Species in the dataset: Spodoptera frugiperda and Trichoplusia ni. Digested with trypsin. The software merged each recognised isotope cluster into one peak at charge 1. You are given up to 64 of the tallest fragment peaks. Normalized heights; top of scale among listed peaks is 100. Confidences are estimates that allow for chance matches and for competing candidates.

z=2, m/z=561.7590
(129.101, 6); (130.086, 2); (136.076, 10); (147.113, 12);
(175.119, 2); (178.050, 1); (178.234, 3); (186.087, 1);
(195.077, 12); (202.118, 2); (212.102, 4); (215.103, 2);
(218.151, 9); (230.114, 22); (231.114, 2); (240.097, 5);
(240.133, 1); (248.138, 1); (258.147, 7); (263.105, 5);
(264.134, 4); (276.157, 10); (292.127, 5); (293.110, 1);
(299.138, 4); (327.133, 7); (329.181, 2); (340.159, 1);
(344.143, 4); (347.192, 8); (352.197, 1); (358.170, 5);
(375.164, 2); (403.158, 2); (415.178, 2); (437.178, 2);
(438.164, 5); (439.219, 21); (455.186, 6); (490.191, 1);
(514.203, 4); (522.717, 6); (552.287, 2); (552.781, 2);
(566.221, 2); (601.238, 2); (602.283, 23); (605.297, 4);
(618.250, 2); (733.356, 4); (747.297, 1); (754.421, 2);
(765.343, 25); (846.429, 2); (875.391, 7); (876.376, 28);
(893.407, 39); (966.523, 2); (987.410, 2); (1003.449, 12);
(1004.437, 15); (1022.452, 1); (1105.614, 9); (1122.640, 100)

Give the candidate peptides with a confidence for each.
TQQYYYEK
Assignment confidence: 99%

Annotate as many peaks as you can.
y1-H2O+ (129.101) | y1-NH3+ (130.086) | imm(Y) (136.076) | y1+ (147.113) | a2+ (202.118) | b2-H2O+ (212.102) | b2+ (230.114) | y2-H2O+ (258.147) | QY-CO internal (264.134) | y2+ (276.157) | QY internal (292.127) | YY-CO internal (299.138) | YY internal (327.133) | b3-H2O+ (340.159) | b3+ (358.170) | y3+ (439.219) | y4+ (602.283) | y5+ (765.343) | y6-H2O+ (875.391) | y6-NH3+ (876.376) | y6+ (893.407) | y7-H2O+ (1003.449) | y7-NH3+ (1004.437)

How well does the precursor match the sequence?
Expected m/z 561.7587; deviation +0.5 ppm.